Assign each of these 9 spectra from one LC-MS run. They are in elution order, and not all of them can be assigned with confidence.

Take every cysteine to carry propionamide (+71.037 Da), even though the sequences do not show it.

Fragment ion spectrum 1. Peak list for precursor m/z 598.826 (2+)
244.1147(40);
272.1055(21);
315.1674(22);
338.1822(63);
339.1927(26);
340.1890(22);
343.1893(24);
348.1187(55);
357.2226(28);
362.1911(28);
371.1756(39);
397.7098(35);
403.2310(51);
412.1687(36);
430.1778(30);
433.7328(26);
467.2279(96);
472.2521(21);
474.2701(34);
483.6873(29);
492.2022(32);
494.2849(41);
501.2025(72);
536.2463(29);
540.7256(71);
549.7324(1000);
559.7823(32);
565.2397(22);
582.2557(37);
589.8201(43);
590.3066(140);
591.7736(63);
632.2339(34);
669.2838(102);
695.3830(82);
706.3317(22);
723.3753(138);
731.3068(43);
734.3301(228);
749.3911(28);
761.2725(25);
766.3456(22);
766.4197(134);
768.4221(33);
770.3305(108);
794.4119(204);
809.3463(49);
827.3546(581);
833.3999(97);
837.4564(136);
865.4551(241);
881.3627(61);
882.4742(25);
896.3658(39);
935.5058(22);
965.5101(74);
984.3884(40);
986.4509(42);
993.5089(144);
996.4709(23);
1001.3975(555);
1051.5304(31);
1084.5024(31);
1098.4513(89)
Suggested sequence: RAEVN[Ammonia-loss]GLAAQGK, probability 0.35 / other, probability 0.65
Measured neutral mass: 1195.637 Da
Assigned peaks:
y(3)-17	315.1674
b(7)^2	362.1911
b(8)^2	397.7098
y(4)	403.2310
y(5)	474.2701
b(5)-17	536.2463
prec-18^2	589.8201
prec-17^2	590.3066
a(7)	695.3830
b(7)	723.3753
a(8)	766.4197
b(8)	794.4119
a(9)	837.4564
b(9)	865.4551
a(10)	965.5101
b(10)	993.5089

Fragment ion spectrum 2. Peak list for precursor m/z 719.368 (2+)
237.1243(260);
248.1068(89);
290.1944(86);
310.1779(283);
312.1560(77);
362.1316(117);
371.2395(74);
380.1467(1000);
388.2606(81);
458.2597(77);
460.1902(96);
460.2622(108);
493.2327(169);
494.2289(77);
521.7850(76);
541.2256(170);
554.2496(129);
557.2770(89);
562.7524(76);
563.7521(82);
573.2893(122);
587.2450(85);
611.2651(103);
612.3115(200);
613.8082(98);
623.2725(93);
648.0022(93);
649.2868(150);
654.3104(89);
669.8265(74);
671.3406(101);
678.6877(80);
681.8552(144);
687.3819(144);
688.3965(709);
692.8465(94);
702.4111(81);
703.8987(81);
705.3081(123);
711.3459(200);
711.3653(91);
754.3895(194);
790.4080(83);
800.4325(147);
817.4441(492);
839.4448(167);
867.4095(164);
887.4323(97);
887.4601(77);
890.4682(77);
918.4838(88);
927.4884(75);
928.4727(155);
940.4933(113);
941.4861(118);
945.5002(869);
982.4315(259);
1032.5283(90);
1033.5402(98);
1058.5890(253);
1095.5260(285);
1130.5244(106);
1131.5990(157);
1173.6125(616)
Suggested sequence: TYDLQESNVQLK, probability 0.99
Modified residues: none | Chemical formula: C62H100N16O23 | Measured neutral mass: 1436.721 Da
Assigned peaks:
a(2)	237.1243
b(3)-18	362.1316
b(3)	380.1467
y(3)	388.2606
b(4)	493.2327
y(6)	688.3965
y(7)	817.4441
y(8)-18	927.4884
y(8)-17	928.4727
y(8)	945.5002
y(9)	1058.5890
y(10)	1173.6125

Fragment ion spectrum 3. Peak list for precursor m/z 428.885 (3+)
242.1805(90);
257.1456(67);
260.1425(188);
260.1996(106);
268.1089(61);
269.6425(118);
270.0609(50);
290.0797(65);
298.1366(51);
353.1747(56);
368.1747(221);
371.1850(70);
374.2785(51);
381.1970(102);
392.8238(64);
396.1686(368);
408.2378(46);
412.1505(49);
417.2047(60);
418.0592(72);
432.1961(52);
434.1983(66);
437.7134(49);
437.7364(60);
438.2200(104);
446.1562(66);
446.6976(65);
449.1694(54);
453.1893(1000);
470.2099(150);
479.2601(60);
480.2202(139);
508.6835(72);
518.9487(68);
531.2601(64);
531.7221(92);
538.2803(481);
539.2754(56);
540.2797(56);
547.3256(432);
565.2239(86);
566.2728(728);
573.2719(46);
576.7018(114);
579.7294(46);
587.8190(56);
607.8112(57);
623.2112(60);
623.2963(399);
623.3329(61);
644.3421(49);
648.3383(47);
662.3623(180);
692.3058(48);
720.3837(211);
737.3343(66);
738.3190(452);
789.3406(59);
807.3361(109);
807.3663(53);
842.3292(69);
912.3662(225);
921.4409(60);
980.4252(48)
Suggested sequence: [Glu->pyro-Glu]-EFHGLGDCIIK, probability 0.70 / other, probability 0.30
Measured neutral mass: 1283.633 Da
Assigned peaks:
y(2)	260.1996
internal DC	290.0797
a(3)	368.1747
b(3)	396.1686
b(4)	453.1893
a(5)	538.2803
y(4)	547.3256
b(5)	566.2728
b(6)	623.2963
y(5)-18	644.3421
y(5)	662.3623
b(7)	738.3190
b(8)	912.3662

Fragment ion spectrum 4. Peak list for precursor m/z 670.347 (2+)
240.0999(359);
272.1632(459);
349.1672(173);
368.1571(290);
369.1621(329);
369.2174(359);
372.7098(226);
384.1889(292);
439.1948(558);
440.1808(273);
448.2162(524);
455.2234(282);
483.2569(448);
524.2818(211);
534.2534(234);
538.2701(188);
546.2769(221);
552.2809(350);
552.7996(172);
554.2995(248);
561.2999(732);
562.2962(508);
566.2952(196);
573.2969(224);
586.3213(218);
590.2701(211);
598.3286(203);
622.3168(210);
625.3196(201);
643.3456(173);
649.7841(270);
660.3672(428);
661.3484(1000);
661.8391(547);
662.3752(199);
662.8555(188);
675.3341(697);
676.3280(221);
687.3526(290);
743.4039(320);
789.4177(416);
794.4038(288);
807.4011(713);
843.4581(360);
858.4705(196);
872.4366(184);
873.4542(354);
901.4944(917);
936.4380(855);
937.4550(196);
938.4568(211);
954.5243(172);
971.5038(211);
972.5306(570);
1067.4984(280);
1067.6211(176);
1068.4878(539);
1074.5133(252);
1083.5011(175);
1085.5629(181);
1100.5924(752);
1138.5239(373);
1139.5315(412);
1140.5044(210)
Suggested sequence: QE[Dehydrated]QALLEEIER, probability 0.85 / other, probability 0.15
Modified residues: dehydration on E2 | Chemical formula: C57H94N16O21 | Measured neutral mass: 1338.679 Da
Assigned peaks:
b(2)	240.0999
b(3)	368.1571
b(4)	439.1948
a(5)	524.2818
b(5)	552.2809
prec-18^2	661.3484
prec-17^2	661.8391
y(5)	675.3341
b(7)	794.4038
y(7)	901.4944
y(8)-18	954.5243
y(8)	972.5306
y(9)	1100.5924

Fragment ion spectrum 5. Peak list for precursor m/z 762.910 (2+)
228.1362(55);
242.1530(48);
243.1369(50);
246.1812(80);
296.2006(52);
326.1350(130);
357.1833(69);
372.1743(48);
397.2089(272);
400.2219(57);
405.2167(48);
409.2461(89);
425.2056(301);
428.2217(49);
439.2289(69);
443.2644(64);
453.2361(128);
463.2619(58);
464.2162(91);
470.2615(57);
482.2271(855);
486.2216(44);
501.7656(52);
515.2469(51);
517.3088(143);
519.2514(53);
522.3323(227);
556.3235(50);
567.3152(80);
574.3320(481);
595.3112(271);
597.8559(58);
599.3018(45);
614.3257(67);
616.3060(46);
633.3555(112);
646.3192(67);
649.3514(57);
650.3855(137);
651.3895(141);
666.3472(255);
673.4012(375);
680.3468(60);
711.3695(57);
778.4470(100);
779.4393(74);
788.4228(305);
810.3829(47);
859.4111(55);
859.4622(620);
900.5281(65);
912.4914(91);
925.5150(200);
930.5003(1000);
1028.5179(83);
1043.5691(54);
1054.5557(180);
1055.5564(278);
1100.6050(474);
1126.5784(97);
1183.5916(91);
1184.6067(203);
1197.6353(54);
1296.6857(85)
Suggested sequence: EVD[Dehydrated]VGLAADVGTLQR, probability 0.65 / E[Dehydrated]VDVGLAADVGTLQR, probability 0.25
Measured neutral mass: 1523.805 Da
Assigned peaks for the first candidate:
b(3)	326.1350
a(4)	397.2089
internal GTLQ	400.2219
b(4)	425.2056
b(5)-18	464.2162
b(5)	482.2271
y(4)	517.3088
y(5)-18	556.3235
a(6)	567.3152
y(5)	574.3320
b(6)	595.3112
b(7)	666.3472
y(6)	673.4012
y(7)	788.4228
y(8)	859.4622
y(9)-18	912.4914
y(9)	930.5003
y(11)	1100.6050
y(13)	1296.6857

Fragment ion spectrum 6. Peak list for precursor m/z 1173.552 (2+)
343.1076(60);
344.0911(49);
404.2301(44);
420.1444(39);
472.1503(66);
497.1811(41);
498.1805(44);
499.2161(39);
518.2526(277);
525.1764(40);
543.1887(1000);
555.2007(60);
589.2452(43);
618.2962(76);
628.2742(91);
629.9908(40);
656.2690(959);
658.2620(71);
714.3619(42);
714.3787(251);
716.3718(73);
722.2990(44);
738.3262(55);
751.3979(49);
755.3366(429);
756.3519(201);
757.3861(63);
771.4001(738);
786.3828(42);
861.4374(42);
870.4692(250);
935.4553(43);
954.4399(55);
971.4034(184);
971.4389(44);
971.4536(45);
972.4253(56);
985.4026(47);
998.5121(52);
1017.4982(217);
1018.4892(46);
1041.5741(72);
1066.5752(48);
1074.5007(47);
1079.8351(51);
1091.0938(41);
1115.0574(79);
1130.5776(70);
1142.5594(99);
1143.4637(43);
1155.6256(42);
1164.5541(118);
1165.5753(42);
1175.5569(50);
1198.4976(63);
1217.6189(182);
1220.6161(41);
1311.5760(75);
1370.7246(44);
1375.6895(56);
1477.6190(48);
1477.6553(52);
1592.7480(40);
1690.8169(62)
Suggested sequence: [Glu->pyro-Glu]-EGCEAIVDTGTSLM[Oxidation]VGPVDEVR, probability 0.75 / other, probability 0.25
Measured neutral mass: 2345.089 Da
Assigned peaks:
b(3)	343.1076
b(4)	472.1503
y(4)	518.2526
b(5)-18	525.1764
b(5)	543.1887
a(6)	628.2742
b(6)	656.2690
y(6)	714.3787
b(7)	755.3366
y(7)	771.4001
y(8)	870.4692
b(9)	971.4034
y(9)	1017.4982
y(10)	1130.5776
prec-18^2	1164.5541
b(12)-18	1198.4976
y(11)	1217.6189
b(13)-18	1311.5760
y(13)	1375.6895
y(16)	1690.8169

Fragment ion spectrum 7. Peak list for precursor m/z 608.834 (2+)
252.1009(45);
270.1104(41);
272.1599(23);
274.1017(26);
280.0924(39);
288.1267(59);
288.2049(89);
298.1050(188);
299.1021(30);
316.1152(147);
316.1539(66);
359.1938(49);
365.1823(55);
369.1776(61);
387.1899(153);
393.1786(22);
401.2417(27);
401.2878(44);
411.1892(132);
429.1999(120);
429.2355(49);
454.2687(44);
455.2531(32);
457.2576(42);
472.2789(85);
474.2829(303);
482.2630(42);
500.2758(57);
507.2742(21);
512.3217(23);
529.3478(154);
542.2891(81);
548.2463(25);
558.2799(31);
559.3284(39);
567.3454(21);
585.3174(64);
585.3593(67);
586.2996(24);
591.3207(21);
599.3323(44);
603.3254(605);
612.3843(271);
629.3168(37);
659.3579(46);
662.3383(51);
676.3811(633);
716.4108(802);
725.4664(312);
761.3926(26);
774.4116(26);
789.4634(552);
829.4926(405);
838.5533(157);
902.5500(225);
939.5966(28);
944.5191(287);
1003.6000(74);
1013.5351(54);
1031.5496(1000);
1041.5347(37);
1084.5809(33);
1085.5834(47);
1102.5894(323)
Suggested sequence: IERCNQLLR via the M+1 peak, probability 0.30 / other, probability 0.70
Measured neutral mass: 1215.653 Da (M+1 peak)
Assigned peaks:
y(2)	288.2049
y(3)	401.2878
y(4)-17	512.3217
y(4)	529.3478
prec-18^2	599.3323
y(8)-18	1084.5809
y(8)-18 13C	1085.5834
y(8)	1102.5894

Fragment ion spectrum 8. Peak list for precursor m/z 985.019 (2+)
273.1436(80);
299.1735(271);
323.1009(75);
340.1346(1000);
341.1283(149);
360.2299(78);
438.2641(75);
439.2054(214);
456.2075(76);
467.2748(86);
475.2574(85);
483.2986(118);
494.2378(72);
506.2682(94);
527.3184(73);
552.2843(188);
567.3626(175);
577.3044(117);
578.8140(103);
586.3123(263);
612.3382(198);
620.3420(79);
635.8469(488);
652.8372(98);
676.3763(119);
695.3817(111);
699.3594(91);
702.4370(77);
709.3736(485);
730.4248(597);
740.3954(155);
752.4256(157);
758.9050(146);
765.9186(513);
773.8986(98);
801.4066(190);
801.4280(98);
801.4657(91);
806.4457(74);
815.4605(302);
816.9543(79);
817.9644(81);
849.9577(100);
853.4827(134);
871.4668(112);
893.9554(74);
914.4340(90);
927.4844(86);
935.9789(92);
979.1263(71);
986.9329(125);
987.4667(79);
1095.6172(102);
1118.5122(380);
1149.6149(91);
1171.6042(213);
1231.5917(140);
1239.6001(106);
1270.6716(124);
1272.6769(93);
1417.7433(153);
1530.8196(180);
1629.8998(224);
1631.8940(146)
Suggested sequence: LRPLSYPQTDVFLVCF, probability 0.90
Modified residues: only the fixed ones | Chemical formula: C93H141N21O24S | Measured neutral mass: 1968.023 Da
Assigned peaks:
y(2)	340.1346
internal VFL	360.2299
y(3)	439.2054
internal DVFL	475.2574
y(4)	552.2843
b(5)	567.3626
b(10)-18^2	577.3044
b(10)^2	586.3123
b(11)^2	635.8469
y(5)	699.3594
b(12)^2	709.3736
b(6)	730.4248
b(13)^2	765.9186
b(14)-18^2	806.4457
b(14)^2	815.4605
b(15)-17^2	893.9554
b(10)	1171.6042
y(10)	1239.6001
b(11)	1270.6716
b(12)	1417.7433
b(13)	1530.8196
b(14)	1629.8998

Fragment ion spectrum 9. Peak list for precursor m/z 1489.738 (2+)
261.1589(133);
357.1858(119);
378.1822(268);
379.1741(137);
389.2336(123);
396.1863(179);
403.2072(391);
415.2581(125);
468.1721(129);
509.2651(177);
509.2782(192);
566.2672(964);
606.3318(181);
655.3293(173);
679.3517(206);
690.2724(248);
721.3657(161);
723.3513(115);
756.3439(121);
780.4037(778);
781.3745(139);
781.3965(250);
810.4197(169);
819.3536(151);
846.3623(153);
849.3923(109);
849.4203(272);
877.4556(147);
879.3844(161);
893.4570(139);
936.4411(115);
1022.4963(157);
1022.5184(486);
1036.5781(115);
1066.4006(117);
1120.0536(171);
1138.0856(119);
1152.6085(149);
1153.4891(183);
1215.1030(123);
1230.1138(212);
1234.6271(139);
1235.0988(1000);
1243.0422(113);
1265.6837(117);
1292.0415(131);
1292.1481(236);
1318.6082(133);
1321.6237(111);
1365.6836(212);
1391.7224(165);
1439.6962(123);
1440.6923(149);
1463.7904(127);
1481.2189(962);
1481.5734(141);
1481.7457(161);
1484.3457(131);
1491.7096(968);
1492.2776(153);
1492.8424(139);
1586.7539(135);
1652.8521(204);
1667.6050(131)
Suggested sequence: FTFIPDQSFDQLFQLQEITLYNNR via the M+1 peak, probability 0.60 / FTFIPDQSFDQLFQLQ[Deamidated]EITLYNNR, probability 0.15 / FTFIPDQSFDQLFQ[Deamidated]LQEITLYNNR, probability 0.05 / FTFIPDQSFDQ[Deamidated]LFQLQEITLYNNR, probability 0.05 / other, probability 0.15
Measured neutral mass: 2977.461 Da (M+1 peak)
Assigned peaks for the first candidate:
internal FI	261.1589
b(3)-18	378.1822
b(3)	396.1863
y(3)	403.2072
b(4)	509.2782
y(4)	566.2672
b(5)	606.3318
y(5)	679.3517
internal PDQSFD	690.2724
b(6)	721.3657
y(6)	780.4037
b(7)	849.4203
b(8)	936.4411
y(8)	1022.5184
y(18)-18^2	1120.0536
y(20)^2	1235.0988
y(11)	1391.7224
b(12)	1439.6962
b(12) 13C	1440.6923
b(13)	1586.7539

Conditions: The sample derives from Homo sapiens. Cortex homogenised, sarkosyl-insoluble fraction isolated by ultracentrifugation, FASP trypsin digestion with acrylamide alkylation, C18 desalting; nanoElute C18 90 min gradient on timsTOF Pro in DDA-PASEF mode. Conditions of this sample: material: cerebral cortex; clinical group: chronic traumatic encephalopathy; extract: sarkosyl-insoluble fraction. Protease: trypsin. Mass spectrometer: timsTOF Pro.